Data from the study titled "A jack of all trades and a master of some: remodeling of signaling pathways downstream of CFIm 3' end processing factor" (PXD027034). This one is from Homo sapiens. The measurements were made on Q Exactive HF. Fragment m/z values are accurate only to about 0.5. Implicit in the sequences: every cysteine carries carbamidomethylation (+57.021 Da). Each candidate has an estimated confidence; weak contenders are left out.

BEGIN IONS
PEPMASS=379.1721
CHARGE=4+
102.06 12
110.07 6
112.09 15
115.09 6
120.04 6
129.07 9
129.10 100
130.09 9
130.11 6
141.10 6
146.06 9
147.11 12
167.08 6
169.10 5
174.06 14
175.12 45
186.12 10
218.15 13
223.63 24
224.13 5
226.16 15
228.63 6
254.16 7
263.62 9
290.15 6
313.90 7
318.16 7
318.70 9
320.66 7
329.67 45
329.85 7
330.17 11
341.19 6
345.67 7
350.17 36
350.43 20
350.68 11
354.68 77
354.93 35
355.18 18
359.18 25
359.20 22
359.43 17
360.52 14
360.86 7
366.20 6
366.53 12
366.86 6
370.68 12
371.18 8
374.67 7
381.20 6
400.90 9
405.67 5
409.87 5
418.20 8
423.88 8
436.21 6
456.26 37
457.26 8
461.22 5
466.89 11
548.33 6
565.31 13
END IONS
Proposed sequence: KPT[Phospho]QM[Oxidation]GKS[Phospho]HPVK (uncertain); else NALREEISGSS[Phospho]DR (outside chance)
Measured neutral mass: 1512.659 Da
Labelled peaks (first sequence):
m/z 110.07: Imm-H
m/z 129.10: y1-H2O
m/z 147.11: y1
m/z 226.16: b2
m/z 354.68: prec-H3PO4++++